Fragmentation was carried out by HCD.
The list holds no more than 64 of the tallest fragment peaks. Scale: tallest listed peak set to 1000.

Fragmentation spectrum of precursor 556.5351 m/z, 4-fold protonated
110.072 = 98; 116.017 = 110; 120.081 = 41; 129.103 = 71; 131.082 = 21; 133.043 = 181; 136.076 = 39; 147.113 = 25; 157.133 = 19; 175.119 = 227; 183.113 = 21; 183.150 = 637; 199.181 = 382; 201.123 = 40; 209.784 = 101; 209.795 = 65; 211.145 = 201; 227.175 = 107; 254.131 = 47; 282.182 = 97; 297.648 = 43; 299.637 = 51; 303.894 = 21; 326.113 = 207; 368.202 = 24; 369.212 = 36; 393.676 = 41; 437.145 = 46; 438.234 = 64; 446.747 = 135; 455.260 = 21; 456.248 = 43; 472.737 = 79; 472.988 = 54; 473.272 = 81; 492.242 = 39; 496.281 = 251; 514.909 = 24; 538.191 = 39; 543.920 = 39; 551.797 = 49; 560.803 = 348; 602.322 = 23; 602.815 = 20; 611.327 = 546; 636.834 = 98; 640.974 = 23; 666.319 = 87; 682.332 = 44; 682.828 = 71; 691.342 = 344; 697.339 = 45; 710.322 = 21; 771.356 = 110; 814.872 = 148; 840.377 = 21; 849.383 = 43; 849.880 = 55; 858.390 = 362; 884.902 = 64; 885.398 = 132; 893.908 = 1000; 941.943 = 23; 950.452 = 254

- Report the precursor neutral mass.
  Computed: 2222.111 Da. Method: (m/z − 1.00728) × 4.

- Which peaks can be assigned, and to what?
  y15++: 893.908
int(LP-CO): 183.150
y10++: 611.327
a2: 199.181
y14++: 858.390
y9++: 560.803
y11++: 691.342
y16++: 950.452
y8++: 496.281
y1: 175.119
int(LP): 211.145
C(cam) immonium: 133.043
y13++: 814.872
y7++: 446.747
y15-NH3++: 885.398
y12++: 771.356
b2: 227.175
H immonium: 110.072
int(PIA): 282.182
y17+++: 666.319
y11-NH3++: 682.828
y15-H2O++: 884.902
y7-NH3++: 438.234
y14-NH3++: 849.880
y9-H2O++: 551.797
y11-H2O++: 682.332
int(PIASS): 456.248
y14-H2O++: 849.383
int(IS): 201.123
int(PIAS): 369.212
y16-NH3++: 941.943
y10-H2O++: 602.322
int(IS-H2O): 183.113
y10-NH3++: 602.815

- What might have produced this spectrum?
  ILPIASSC(+57.02)C(+57.02)TEVSHHISRR - near certain

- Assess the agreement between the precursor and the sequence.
  The calculated m/z comes out at 556.5335, for an error of +2.9 ppm.

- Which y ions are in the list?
  y1, y7, y8, y9, y10, y11, y12, y13, y14, y15, y16 and y17.